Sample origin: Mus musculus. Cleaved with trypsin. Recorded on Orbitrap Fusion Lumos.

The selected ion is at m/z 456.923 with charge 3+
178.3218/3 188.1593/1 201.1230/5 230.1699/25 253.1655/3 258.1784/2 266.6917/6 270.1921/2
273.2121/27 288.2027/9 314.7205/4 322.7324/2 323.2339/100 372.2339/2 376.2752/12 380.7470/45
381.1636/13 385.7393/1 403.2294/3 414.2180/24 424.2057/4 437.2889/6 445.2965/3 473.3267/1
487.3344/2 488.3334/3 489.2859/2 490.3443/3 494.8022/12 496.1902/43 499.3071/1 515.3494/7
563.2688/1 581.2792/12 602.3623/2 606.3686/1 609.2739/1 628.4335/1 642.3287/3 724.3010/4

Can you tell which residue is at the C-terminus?
Lysine, symbol K.

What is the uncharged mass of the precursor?
M = (m/z − 1.00728) × 3 = 1367.747 Da.

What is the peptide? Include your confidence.
[TMT6plex]-C[Trioxidation]DIDIRK[TMT6plex] (good, 90%)

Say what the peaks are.
230.1699 → whole tag
258.1784 → y2-NH3^2
266.6917 → y2^2
270.1921 → internal IR
314.7205 → y3-NH3^2
323.2339 → y3^2
372.2339 → y4-NH3^2
376.2752 → y1
380.7470 → y4^2
381.1636 → b1
437.2889 → y5^2
494.8022 → y6^2
496.1902 → b2
515.3494 → y2-NH3
581.2792 → a3
609.2739 → b3
628.4335 → y3-NH3
724.3010 → b4

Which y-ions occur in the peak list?
y1, y2, y3, y4, y5 and y6.

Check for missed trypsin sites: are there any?
The sequence shows 1: after R6.